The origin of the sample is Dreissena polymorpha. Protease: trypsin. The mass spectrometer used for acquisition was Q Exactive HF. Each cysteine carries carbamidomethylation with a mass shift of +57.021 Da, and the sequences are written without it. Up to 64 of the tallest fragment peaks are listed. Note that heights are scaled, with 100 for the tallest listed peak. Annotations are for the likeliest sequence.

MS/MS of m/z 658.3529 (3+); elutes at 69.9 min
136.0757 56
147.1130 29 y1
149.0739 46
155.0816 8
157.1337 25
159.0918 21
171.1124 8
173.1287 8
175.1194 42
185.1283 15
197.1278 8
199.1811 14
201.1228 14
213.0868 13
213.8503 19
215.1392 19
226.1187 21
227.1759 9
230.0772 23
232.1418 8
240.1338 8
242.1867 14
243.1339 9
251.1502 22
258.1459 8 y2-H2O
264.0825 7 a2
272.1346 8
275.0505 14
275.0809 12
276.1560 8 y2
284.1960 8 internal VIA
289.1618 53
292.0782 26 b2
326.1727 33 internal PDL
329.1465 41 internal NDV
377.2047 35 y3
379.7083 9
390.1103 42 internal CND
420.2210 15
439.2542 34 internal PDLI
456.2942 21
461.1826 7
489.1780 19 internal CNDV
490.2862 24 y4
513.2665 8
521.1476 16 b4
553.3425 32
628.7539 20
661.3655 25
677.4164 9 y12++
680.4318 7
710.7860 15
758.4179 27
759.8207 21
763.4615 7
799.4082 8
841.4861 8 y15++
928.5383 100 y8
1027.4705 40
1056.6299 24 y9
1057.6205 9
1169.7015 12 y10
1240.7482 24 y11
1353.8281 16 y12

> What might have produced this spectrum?
MCNDVIALKPDLIITEK
Conf.: confident, 99%

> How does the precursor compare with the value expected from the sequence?
m/z (calc) = 658.3531; error = -0.2 ppm.

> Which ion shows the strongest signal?
What appears at m/z 928.5383 is y8, namely the last 8 residues (PDLIITEK), charge 1+.